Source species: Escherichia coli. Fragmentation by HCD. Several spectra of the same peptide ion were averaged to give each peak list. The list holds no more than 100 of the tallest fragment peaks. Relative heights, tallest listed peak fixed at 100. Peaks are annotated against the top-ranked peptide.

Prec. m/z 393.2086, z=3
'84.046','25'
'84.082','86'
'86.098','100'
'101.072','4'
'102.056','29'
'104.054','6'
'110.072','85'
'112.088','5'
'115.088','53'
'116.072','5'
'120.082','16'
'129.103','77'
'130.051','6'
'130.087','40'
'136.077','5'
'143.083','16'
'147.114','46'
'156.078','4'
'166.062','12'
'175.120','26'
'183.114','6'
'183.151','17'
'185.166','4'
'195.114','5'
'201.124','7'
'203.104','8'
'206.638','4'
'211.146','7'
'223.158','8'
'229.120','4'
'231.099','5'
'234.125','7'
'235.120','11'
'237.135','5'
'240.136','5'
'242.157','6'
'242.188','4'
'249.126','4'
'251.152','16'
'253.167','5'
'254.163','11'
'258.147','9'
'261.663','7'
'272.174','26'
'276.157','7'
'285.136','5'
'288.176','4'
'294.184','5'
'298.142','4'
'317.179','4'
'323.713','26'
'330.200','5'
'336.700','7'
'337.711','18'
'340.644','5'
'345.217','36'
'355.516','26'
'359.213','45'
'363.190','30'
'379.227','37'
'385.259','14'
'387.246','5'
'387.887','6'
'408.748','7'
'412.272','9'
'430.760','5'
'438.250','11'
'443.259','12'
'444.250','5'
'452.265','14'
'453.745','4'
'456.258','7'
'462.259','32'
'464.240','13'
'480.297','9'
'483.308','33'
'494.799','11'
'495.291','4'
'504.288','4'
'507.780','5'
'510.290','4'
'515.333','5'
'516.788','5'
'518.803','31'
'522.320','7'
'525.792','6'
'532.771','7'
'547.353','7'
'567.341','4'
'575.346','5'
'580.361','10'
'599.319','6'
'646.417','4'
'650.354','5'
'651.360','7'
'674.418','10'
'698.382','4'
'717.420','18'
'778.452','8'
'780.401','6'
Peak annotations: {"175.120": "y1+ +R", "272.174": "y2+ +P", "385.259": "y3+ +L", "522.320": "y4+ +H", "261.663": "y4++", "651.360": "y5+ +E", "780.401": "y6+ +E", "464.240": "y7++ +F", "532.771": "y8++ +H", "355.516": "y8+++", "251.152": "b2+ +LH", "254.163": "y2-H2O+", "317.179": "y5-H2O++", "223.158": "a2+", "84.046": "imm E-H2O", "86.098": "imm L/I", "102.056": "imm E", "110.072": "imm H", "112.088": "imm R-NH3", "120.082": "imm F"}
Call: LHFEEHLPR, probability 99%
Mods: none; Chemical formula: C54H80N16O14; Theoretical neutral mass: 1176.6040 Da; Explained intensity: 30%; Bonds covered: 8 of 8; Order taken from the database: none